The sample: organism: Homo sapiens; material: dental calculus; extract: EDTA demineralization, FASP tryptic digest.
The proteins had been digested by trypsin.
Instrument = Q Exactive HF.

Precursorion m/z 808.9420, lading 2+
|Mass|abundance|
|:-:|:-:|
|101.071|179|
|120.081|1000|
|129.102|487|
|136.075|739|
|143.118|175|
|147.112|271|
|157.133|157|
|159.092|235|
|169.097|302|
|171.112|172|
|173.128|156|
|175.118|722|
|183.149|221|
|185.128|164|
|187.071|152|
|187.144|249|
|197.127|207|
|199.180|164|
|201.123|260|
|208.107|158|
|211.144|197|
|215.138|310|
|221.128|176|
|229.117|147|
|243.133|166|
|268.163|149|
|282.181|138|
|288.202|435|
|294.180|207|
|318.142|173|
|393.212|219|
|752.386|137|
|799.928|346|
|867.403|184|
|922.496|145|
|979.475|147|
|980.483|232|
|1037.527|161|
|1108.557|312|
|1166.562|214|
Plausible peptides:
1. QPLAVADVATTFDIR | 90%
Modified residues: none; Chemical formula: C72H117N19O23; Share of listed intensity explained: 38%; Backbone bonds with an ion: 6 of 14; Neutral mass: 1615.869 Da
Identified fragments:
120.081: imm. F
175.118: y1
288.202: y2
799.928: precursor-H2O++
1108.557: y10
393.212: b4-NH3
101.071: a1
1037.527: y9
208.107: b2-H2O
922.496: y8
282.181: PLA internal
752.386: y6